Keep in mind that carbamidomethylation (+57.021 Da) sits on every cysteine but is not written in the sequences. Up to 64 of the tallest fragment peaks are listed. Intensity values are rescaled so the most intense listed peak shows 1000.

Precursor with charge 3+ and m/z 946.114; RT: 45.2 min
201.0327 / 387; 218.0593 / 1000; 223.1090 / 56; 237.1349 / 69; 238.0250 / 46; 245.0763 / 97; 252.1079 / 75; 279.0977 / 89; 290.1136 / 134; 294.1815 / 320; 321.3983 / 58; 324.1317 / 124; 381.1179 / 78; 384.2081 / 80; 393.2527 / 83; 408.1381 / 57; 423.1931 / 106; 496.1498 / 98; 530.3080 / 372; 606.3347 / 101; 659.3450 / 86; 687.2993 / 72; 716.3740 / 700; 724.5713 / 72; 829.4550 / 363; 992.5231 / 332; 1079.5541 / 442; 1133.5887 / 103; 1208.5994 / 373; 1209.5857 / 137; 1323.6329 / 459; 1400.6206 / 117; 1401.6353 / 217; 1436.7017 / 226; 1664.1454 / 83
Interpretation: GCYDEGIIHNQLLDESYLGEHVFK
ID confidence: 99%
Modified residues: only the fixed ones
Calculated monoisotopic mass: 2835.3174 Da
Intensity explained: 82%
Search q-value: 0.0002
Protein: Isoleucine--tRNA ligase (ileS, P56456)
Organism: Helicobacter pylori
Neutral mass: 2835.320 Da
Residues whose order the peaks leave open: G1-C2, E5-L12, F23-K24
Peak annotations: 218.0593 (b2+), 716.3740 (y6+), 1323.6329 (y11+), 1079.5541 (y9+), 1208.5994 (y10+), 530.3080 (y4+), 829.4550 (y7+), 992.5231 (y8+), 294.1815 (y2+), 1436.7017 (y12+), 1209.5857 (y10+ iso1), 324.1317 (internal-GEH), 1400.6206 (b12+), 423.1931 (internal-GEHV), 496.1498 (b4+), 245.0763 (internal-DE), 279.0977 (internal-YD), 659.3450 (y5+), 393.2527 (y3+), 384.2081 (internal-HVF), 381.1179 (b3+), 252.1079 (internal-HN), 237.1349 (internal-HV), 408.1381 (internal-YDE)

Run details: Sample conditions: organism: Helicobacter pylori. Proteins were proteolysed with trypsin.